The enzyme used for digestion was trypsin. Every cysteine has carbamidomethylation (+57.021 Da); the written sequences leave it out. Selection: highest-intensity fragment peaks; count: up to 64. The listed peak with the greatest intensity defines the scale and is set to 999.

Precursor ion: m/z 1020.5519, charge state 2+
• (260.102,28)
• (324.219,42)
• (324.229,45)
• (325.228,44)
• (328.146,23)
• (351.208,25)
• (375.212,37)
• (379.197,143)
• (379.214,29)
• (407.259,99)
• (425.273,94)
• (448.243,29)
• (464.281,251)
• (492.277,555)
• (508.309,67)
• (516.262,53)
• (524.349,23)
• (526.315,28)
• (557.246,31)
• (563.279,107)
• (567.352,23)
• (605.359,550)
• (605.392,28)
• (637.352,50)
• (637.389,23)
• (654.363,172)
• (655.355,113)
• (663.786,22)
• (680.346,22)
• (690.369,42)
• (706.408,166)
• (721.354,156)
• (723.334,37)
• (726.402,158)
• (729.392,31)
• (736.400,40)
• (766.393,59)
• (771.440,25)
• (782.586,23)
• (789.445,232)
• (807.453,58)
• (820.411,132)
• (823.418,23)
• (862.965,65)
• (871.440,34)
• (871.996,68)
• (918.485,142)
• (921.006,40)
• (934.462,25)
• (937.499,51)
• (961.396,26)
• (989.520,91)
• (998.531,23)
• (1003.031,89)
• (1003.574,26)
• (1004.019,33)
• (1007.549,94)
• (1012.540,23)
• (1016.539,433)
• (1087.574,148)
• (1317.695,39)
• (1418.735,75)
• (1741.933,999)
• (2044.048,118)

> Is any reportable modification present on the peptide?
No modification to report.

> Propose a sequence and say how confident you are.
QAVPLLTTEAPVVGTGMEVK (99%)

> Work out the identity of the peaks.
324.229 = int(PLL), 379.197 = b4-NH3, 425.273 = int(PLLT), 492.277 = b5-NH3, 563.279 = y5, 605.359 = b6-NH3, 706.408 = b7-NH3, 721.354 = y7, 766.393 = y15²⁺, 807.453 = b8-NH3, 820.411 = y8, 862.965 = y17-NH3²⁺, 921.006 = y18²⁺, 998.531 = y10-H2O, 1007.549 = b10-NH3, 1016.539 = y10, 1087.574 = y11, 1317.695 = y13, 1418.735 = y14, 1741.933 = y17

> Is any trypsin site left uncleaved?
None present.

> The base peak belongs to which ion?
m/z 1741.933 = y17; the last 17 residues (PLLTTEAPVVGTGMEVK), charge 1+.

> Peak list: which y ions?
y5, y7, y8, y10, y11, y13, y14, y15, y17 and y18.